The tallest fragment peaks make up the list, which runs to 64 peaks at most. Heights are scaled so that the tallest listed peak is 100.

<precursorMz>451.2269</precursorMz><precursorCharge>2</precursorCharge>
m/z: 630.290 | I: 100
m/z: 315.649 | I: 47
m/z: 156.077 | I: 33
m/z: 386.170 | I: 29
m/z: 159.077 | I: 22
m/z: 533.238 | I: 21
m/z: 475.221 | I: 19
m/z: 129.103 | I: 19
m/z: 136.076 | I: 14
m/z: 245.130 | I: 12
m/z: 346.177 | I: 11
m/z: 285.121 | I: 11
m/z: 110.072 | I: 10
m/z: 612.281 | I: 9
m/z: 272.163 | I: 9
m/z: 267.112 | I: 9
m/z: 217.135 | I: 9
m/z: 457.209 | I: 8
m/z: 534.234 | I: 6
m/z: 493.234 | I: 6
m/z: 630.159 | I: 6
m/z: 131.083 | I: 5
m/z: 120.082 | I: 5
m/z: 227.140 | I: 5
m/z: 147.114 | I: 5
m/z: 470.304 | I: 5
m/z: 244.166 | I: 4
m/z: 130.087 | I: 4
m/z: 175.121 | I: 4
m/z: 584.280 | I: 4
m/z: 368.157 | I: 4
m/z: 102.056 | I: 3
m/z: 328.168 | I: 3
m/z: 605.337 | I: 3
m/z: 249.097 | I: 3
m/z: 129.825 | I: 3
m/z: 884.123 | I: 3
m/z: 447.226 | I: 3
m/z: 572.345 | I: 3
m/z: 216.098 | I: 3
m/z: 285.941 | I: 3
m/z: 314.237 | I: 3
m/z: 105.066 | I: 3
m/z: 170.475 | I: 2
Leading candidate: TGIPFTEH
Probability correct: 0.99
Other possibilities: none in contention
Mods: none | Elemental formula: C41H60N10O13 | Matched intensity: 77% | Bond coverage: 6 of 7 | Neutral mass: 900.439 Da | Specificity: one end was not made by the enzyme | Order not shown by the fragments: T1-G2
Fragment ions:
m/z: 630.290 | I: 100 <y5>
m/z: 315.649 | I: 47 <y5(2+)>
m/z: 156.077 | I: 33 <y1>
m/z: 386.170 | I: 29 <y3>
m/z: 159.077 | I: 22 <b2>
m/z: 533.238 | I: 21 <y4>
m/z: 475.221 | I: 19 <PFTE internal>
m/z: 129.103 | I: 19 <n/a>
m/z: 136.076 | I: 14 <n/a>
m/z: 245.130 | I: 12 <PF internal>
m/z: 346.177 | I: 11 <PFT internal>
m/z: 285.121 | I: 11 <y2>
m/z: 110.072 | I: 10 <immonium H>
m/z: 612.281 | I: 9 <y5-H2O>
m/z: 272.163 | I: 9 <b3>
m/z: 267.112 | I: 9 <y2-H2O>
m/z: 217.135 | I: 9 <PF-CO internal>
m/z: 457.209 | I: 8 <n/a>
m/z: 534.234 | I: 6 <n/a>
m/z: 493.234 | I: 6 <n/a>
m/z: 630.159 | I: 6 <n/a>
m/z: 131.083 | I: 5 <a2>
m/z: 120.082 | I: 5 <immonium F>
m/z: 227.140 | I: 5 <n/a>
m/z: 147.114 | I: 5 <n/a>
m/z: 470.304 | I: 5 <n/a>
m/z: 244.166 | I: 4 <a3>
m/z: 130.087 | I: 4 <n/a>
m/z: 175.121 | I: 4 <n/a>
m/z: 584.280 | I: 4 <n/a>
m/z: 368.157 | I: 4 <y3-H2O>
m/z: 102.056 | I: 3 <immonium E>
m/z: 328.168 | I: 3 <PFT-H2O internal>
m/z: 605.337 | I: 3 <n/a>
m/z: 249.097 | I: 3 <n/a>
m/z: 129.825 | I: 3 <n/a>
m/z: 884.123 | I: 3 <n/a>
m/z: 447.226 | I: 3 <n/a>
m/z: 572.345 | I: 3 <n/a>
m/z: 216.098 | I: 3 <n/a>
m/z: 285.941 | I: 3 <n/a>
m/z: 314.237 | I: 3 <n/a>
m/z: 105.066 | I: 3 <n/a>
m/z: 170.475 | I: 2 <n/a>

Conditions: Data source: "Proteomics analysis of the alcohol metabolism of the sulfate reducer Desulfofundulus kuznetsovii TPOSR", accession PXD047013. Sampled organism(s): Desulfofundulus sp. TPOSR. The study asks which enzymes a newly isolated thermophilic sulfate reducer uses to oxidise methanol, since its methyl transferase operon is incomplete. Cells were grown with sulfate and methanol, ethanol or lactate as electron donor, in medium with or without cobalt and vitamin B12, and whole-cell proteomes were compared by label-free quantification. Recorded for this sample: strain: TPOSR (DSM 110707); genome: GCF_011393055.1; material: cells; treatment: lactate (20 mM) as electron donor; time: mid-exponential phase. Proteins were proteolysed with trypsin. Fragment spectra were generated by HCD and measured on Orbitrap Exploris 480.